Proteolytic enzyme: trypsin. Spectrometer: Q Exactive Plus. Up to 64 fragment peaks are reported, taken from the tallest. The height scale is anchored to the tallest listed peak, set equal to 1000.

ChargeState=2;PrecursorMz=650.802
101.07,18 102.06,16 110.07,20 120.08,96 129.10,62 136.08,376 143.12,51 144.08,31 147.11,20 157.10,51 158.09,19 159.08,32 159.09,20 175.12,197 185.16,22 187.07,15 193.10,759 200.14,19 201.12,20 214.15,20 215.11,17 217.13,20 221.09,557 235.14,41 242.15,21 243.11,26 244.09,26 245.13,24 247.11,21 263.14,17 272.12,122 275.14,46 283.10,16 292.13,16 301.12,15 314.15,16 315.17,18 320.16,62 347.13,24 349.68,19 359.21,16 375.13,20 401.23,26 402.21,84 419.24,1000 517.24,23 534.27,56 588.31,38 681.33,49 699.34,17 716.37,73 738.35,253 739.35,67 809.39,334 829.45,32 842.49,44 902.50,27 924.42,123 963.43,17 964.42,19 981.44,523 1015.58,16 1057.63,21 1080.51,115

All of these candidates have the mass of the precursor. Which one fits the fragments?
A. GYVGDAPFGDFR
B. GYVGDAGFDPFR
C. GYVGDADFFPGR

B, sequence GYVGDAGFDPFR. The b and y ions that match come to 8 for A, 11 for B and 8 for C.

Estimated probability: 99%
Matched peaks: 419.24 is y3, 193.10 is a2, 221.09 is b2, 981.44 is y9, 136.08 is immonium Y, 809.39 is y7, 738.35 is y6, 175.12 is y1, 924.42 is y8, 272.12 is VGD internal, 1080.51 is y10, 120.08 is immonium F, 402.21 is y3-NH3, 320.16 is b3, 129.10 is VG-CO internal, 534.27 is y4, 157.10 is VG internal, 681.33 is y5, 235.14 is YV-CO internal, 159.08 is DA-CO internal, 401.23 is y3-H2O, 244.09 is GDA internal, 245.13 is PF internal, 517.24 is y4-NH3, 217.13 is PF-CO internal, 158.09 is y1-NH3, 964.42 is y9-NH3, 263.14 is YV internal, 963.43 is y9-H2O, 187.07 is DA internal, 301.12 is GDAG internal